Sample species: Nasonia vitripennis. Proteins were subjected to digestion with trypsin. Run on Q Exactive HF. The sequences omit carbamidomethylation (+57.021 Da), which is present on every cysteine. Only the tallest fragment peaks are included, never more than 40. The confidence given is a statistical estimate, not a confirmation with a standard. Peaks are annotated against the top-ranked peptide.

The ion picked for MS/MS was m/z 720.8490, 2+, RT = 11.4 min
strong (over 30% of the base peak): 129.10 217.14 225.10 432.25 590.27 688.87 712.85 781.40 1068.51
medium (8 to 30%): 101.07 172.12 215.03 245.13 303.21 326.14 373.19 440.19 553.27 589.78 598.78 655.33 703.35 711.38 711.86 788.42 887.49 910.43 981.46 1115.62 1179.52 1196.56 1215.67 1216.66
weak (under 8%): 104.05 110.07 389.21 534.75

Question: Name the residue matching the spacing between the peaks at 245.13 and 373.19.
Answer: The separation is 128.06, consistent with glutamine (Q) at residue mass 128.06.

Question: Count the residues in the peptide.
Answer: 12 residues long.

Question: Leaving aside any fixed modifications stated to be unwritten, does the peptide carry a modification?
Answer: The answer is no.

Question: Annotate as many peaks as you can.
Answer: y2 at 303.21 | y3 at 432.25 | y6 at 781.40 | y7 at 910.43 | y8 at 981.46 | y9 at 1068.51 | y9²⁺ at 534.75 | y10 at 1196.56 | y10²⁺ at 598.78 | y11²⁺ at 655.33 | b2 at 245.13 | b3 at 373.19 | y1-H2O at 129.10 | y10-NH3 at 1179.52 | y10-H2O²⁺ at 589.78 | y10-NH3²⁺ at 590.27 | a2 at 217.14 | p-H2O²⁺ at 711.86 | imm. Q at 101.07 | imm. M at 104.05 | imm. H at 110.07

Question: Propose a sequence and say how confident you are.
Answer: MIQSAEPHDERK [high]
Likely also present: SHTNIVVGKDNQK (2+), giving b2 at 225.10 | b3 at 326.14 | y3 at 389.21 | b4 at 440.19 | b5 at 553.27 | y7 at 788.42 | y8 at 887.49